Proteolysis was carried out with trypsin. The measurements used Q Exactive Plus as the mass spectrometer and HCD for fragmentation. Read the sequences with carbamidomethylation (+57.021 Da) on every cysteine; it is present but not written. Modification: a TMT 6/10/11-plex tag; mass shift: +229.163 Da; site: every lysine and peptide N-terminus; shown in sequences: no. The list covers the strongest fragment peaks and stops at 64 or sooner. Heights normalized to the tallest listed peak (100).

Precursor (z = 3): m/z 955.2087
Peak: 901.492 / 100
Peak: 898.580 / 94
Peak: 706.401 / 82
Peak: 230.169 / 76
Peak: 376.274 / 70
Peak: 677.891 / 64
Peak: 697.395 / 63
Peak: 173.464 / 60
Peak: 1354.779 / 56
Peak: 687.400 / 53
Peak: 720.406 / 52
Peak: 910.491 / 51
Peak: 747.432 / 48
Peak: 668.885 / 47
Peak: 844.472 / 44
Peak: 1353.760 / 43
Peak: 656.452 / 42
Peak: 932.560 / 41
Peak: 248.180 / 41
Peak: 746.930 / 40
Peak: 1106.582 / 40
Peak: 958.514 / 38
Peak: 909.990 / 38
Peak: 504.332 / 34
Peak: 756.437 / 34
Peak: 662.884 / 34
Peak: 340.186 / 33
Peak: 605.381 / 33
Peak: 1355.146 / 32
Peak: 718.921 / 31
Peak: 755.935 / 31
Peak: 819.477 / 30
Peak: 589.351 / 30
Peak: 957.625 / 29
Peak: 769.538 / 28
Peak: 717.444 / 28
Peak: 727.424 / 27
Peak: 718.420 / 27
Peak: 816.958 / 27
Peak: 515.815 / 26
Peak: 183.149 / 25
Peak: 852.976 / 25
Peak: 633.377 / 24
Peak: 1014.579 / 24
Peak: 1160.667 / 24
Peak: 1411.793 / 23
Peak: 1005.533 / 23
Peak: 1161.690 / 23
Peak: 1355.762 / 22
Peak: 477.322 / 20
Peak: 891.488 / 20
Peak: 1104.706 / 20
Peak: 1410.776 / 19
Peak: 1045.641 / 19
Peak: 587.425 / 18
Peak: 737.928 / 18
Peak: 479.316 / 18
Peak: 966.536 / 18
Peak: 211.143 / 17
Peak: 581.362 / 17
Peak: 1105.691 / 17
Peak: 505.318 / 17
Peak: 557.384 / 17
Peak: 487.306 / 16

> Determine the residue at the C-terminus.
Residue: lysine (K).

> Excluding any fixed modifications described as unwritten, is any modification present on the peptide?
Reportable modification: yes; deamidation on N13.

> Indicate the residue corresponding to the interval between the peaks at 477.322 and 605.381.
Subtraction gives 128.059, which matches the residue mass of glutamine (Q) (128.059).

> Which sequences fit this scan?
KIWAFGPDTTGAN[+0.9840]LLVDQTK
Estimated confidence: 0.98

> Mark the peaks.
| m/z | ion |
|---|---|
| 230.169 | intact tag |
| 376.274 | y1 |
| 477.322 | y2 |
| 479.316 | b4(2+) |
| 581.362 | b6(2+) |
| 587.425 | b1 |
| 605.381 | y3 |
| 687.400 | b8(2+) |
| 720.406 | y4 |
| 737.928 | b9(2+) |
| 816.958 | b11(2+) |
| 819.477 | y5 |
| 909.990 | b13(2+) |
| 910.491 | b13(2+) 13C |
| 932.560 | y6 |
| 957.625 | b4 |
| 966.536 | b14(2+) |
| 1045.641 | y7 |
| 1160.667 | y8 |